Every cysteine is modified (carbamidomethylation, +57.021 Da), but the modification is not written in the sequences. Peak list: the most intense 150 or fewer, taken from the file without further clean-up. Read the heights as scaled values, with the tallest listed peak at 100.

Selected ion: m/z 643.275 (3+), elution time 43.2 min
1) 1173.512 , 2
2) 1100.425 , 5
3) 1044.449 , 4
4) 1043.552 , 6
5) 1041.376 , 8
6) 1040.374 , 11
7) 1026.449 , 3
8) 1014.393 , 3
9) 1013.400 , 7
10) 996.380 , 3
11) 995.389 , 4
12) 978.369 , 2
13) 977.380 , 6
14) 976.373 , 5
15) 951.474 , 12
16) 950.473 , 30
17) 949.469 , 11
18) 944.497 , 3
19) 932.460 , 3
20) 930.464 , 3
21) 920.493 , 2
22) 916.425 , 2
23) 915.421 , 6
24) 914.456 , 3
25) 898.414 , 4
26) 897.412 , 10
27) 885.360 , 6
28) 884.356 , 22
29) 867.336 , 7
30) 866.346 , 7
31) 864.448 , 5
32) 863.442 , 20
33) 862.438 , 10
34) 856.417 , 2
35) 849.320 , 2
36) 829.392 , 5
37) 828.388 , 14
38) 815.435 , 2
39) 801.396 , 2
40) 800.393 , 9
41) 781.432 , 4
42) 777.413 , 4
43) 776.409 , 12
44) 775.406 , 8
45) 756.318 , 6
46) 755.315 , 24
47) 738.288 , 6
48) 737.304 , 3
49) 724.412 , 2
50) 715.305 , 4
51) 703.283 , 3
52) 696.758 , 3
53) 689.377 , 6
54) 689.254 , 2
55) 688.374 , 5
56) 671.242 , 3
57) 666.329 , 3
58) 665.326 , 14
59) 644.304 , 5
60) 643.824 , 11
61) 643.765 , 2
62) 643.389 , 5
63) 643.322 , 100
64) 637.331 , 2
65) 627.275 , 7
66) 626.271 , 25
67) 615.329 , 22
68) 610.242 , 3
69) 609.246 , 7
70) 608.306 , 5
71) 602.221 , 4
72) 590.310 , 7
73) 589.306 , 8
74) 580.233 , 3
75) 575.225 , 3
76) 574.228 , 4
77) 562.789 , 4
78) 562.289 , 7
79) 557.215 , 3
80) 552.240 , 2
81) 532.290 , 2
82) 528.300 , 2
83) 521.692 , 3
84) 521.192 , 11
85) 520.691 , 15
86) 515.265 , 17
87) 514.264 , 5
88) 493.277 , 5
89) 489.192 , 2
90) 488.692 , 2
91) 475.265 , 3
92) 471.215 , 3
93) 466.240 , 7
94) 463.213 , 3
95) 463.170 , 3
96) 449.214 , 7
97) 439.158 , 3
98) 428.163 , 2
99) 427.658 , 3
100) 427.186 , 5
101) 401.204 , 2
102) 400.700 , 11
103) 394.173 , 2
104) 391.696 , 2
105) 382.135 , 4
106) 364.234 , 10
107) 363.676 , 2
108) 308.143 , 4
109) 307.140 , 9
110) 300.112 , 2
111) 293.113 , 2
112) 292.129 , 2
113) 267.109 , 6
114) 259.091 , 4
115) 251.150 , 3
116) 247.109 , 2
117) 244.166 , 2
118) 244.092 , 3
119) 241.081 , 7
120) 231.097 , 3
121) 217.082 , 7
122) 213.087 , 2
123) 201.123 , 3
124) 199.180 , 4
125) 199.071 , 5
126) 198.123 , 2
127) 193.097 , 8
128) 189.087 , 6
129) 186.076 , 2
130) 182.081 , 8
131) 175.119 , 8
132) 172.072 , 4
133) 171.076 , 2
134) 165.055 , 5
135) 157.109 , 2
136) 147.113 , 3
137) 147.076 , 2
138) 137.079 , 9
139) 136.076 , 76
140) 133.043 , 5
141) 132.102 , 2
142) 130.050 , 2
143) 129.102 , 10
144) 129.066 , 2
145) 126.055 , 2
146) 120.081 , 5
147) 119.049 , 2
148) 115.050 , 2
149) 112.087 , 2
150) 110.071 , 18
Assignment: IIHEDGYSEEECRQY
Confidence: near certain
Not ruled out: none
Chemical formula: C81H118N22O31S
Calculated mass: 1926.8054 Da
Intensity explained: 42%
Cleavages seen: 11 of 14
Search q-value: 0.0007
Protein match: Guanine nucleotide-binding protein G(i) subunit alpha-2 (GNAI2, F6RQC9)
Order not shown by the fragments: I1-H3, R13-Q14
Fragment annotation: 110.071 immonium H, 112.087 immonium R-NH3, 133.043 immonium C(cam), 136.076 immonium Y, 137.079 immonium Y isotope, 182.081 y1, 189.087 int. SE-CO, 199.071 int. SE-H2O, 199.180 a2, 217.082 int. SE, 231.097 int. EE-CO, 241.081 int. EE-H2O, 251.150 int. IH, 259.091 int. EE, 267.109 int. HE, 292.129 y2-H2O, 293.113 y2-NH3, 364.234 b3, 382.135 int. HED, 439.158 int. HEDG, 449.214 y3-NH3, 466.240 y3, 475.265 b4-H2O, 493.277 b4, 575.225 int. EECR, 608.306 b5, 609.246 y4-NH3, 626.271 y4, 627.275 y4 isotope, 637.331 a6, 665.326 b6, 666.329 b6 isotope, 737.304 y5-H2O, 738.288 y5-NH3, 755.315 y5, 756.318 y5 isotope, 800.393 a7, 801.396 a7 isotope, 828.388 b7, 829.392 b7 isotope, 866.346 y6-H2O, 867.336 y6-NH3, 884.356 y6, 885.360 y6 isotope, 897.412 b8-H2O, 898.414 b8-H2O isotope, 915.421 b8, 916.425 b8 isotope, 995.389 y7-H2O, 996.380 y7-NH3, 1013.400 y7, 1026.449 b9-H2O, 1100.425 y8, 1173.512 b10

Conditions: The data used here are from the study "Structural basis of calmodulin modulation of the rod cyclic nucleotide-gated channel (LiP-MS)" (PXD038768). Taxonomy: Bos taurus. Sample details: material: rod outer segment membranes. Digested with trypsin. For these measurements the instrument was Orbitrap Exploris 480 and fragmentation was done by HCD.